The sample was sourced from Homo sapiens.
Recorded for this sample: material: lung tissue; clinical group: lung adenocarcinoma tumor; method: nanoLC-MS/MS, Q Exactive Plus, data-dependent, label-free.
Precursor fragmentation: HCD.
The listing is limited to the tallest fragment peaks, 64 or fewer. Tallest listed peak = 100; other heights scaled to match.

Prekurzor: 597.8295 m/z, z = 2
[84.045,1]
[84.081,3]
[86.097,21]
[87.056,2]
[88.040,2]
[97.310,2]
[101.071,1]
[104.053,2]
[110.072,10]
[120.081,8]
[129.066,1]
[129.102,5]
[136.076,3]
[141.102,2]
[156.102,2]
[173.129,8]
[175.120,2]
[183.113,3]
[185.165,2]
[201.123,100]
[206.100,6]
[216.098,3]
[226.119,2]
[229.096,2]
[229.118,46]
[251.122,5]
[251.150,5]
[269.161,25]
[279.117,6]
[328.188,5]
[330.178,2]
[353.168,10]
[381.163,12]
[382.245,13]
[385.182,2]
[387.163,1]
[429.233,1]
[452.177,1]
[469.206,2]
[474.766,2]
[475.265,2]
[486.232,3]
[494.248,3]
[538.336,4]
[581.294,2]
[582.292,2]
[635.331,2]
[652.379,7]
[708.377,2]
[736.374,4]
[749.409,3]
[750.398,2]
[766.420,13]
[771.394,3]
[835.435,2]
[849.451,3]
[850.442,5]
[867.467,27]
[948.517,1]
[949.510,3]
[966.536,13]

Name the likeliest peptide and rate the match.
DIVTNNGVIHL, very high

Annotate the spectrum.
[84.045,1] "?"
[84.081,3] "?"
[86.097,21] "L/I immonium"
[87.056,2] "N immonium"
[88.040,2] "a1"
[97.310,2] "?"
[101.071,1] "?"
[104.053,2] "?"
[110.072,10] "H immonium"
[120.081,8] "?"
[129.066,1] "?"
[129.102,5] "?"
[136.076,3] "?"
[141.102,2] "?"
[156.102,2] "?"
[173.129,8] "?"
[175.120,2] "?"
[183.113,3] "?"
[185.165,2] "?"
[201.123,100] "a2"
[206.100,6] "?"
[216.098,3] "int(TN)"
[226.119,2] "?"
[229.096,2] "?"
[229.118,46] "b2"
[251.122,5] "?"
[251.150,5] "y2-H2O"
[269.161,25] "y2"
[279.117,6] "?"
[328.188,5] "b3"
[330.178,2] "?"
[353.168,10] "?"
[381.163,12] "?"
[382.245,13] "y3"
[385.182,2] "int(NNGV)"
[387.163,1] "int(TNNG)"
[429.233,1] "b4"
[452.177,1] "?"
[469.206,2] "?"
[474.766,2] "y9-H2O^2"
[475.265,2] "y9-H2O^2 isotope"
[486.232,3] "?"
[494.248,3] "?"
[538.336,4] "y5"
[581.294,2] "?"
[582.292,2] "?"
[635.331,2] "?"
[652.379,7] "y6"
[708.377,2] "?"
[736.374,4] "?"
[749.409,3] "?"
[750.398,2] "?"
[766.420,13] "y7"
[771.394,3] "?"
[835.435,2] "?"
[849.451,3] "y8-H2O"
[850.442,5] "y8-NH3"
[867.467,27] "y8"
[948.517,1] "y9-H2O"
[949.510,3] "y9-NH3"
[966.536,13] "y9"

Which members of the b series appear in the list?
b2, b3 and b4.

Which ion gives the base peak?
mz=201.123; ion=a2; description=the first 2 residues (DI), charge 1+, minus CO